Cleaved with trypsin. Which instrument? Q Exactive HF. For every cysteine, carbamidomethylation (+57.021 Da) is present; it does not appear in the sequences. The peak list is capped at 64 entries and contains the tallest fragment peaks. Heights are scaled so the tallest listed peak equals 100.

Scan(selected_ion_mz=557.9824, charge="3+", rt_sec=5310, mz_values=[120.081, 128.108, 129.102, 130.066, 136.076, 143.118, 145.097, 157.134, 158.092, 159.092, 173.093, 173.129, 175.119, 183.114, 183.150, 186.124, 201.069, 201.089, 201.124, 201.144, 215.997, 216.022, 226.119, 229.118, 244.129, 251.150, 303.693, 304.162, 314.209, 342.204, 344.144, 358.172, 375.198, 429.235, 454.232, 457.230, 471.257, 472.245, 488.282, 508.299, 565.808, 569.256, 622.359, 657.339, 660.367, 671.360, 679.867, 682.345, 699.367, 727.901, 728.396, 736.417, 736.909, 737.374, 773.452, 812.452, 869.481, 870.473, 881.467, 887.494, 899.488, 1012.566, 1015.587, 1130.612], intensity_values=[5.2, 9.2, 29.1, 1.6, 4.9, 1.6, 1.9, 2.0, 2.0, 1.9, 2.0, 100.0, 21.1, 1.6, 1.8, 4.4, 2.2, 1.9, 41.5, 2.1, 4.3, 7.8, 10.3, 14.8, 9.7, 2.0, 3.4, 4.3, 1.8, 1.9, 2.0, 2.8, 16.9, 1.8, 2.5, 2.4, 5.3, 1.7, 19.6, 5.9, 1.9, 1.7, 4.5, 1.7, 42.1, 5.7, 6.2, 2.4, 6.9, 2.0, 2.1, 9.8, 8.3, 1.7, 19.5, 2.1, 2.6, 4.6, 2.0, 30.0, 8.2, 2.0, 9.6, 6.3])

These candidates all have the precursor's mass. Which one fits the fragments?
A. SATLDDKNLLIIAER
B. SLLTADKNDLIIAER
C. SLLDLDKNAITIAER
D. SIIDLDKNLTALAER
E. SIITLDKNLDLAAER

Final answer: D, SIIDLDKNLTALAER.

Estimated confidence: firm, 99%
Peaks accounted for: {"int(TA-28)": 145.10, "y1-17": 158.09, "int(TA)": 173.09, "a2": 173.13, "y1": 175.12, "b2-18": 183.11, "int(AE)": 201.09, "b2": 201.12, "int(ID)": 229.12, "int(DK)": 244.13, "y2": 304.16, "b3": 314.21, "int(IID)": 342.20, "int(DLD)": 344.14, "y3-17": 358.17, "y3": 375.20, "b4": 429.24, "int(IDLD)": 457.23, "y4-17": 471.26, "y4": 488.28, "y9^2": 508.30, "y10^2": 565.81, "y11^2": 622.36, "b6": 657.34, "y6": 660.37, "y12-17^2": 671.36, "y12^2": 679.87, "y13-17^2": 727.90, "y13^2": 736.42, "y7": 773.45, "y8-18": 869.48, "y8-17": 870.47, "b8-18": 881.47, "y8": 887.49, "b8": 899.49, "b9": 1012.57, "y9": 1015.59, "y10": 1130.61}